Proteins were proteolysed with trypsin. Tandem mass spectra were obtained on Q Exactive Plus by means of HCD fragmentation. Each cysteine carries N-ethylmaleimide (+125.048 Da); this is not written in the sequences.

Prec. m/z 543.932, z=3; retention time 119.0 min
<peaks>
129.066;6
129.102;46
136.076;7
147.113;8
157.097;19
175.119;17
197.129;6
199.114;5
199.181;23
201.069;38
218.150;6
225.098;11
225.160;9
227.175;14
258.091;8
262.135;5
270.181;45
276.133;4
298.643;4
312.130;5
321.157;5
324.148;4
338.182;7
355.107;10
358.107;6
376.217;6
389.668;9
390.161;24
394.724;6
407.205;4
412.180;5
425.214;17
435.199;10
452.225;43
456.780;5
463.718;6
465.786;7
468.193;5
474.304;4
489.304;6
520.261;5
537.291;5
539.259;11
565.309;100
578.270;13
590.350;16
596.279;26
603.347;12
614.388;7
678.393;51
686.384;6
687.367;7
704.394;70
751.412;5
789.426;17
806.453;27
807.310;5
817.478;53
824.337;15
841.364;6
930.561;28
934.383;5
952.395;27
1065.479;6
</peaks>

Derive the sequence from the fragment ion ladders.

From precursor m/z 543.932 and charge 3+, the neutral mass comes to 1628.774 Da.

y fragments, read from the C-terminus, starting with one water and one proton (19.018):
y1 175.119: +156.101 = R
y2 338.182: +163.063 = Y
y3 452.225: +114.043 = N
y4 565.309: +113.084 = L/I
y5 678.393: +113.084 = L/I
y6 806.453: +128.060 = Q
How far from the last y ion to MH+? 823.33 = an unread stretch

b series, reading in from the N-terminus, initial value a proton (1.007):
b2 225.098: +224.091 = possibly H + S
b3 312.130: +87.032 = S
b4 425.214: +113.084 = L/I
b5 539.259: +114.045 = N
b6 596.279: +57.020 = G
b7 824.337: +228.058 = C(+125.05)
b8 952.395: +128.058 = Q
b9 1065.479: +113.084 = L/I

What the steps support is [224.091]SLNGCQLLNYR; they leave the rest open. Each L may be isoleucine.

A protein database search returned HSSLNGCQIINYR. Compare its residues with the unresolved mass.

Gap 224.091 -> HS (224.091)
The whole peptide comes to 1628.773 Da, against 1628.774 measured.

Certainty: secure
Peak assignments: 136.076 imm. Y, 175.119 y1, 199.181 int II-CO, 225.098 b2, 227.175 int II, 298.643 b6²⁺, 312.130 b3, 321.157 y2-NH3, 338.182 y2, 407.205 b4-H2O, 425.214 b4, 435.199 y3-NH3, 452.225 y3, 468.193 b8-NH3²⁺, 539.259 b5, 565.309 y4, 578.270 b6-H2O, 596.279 b6, 678.393 y5, 789.426 y6-NH3, 806.453 y6, 807.310 b7-NH3, 824.337 b7, 934.383 b8-H2O, 952.395 b8, 1065.479 b9
Probably mixed in: GVLLNTLSAAK/2 at m/z 543.83, with 147.113 y1, 157.097 b2, 218.150 y2, 270.181 b3, 376.217 y4, 489.304 y5, 590.350 y6, 704.394 y7, 817.478 y8, 930.561 y9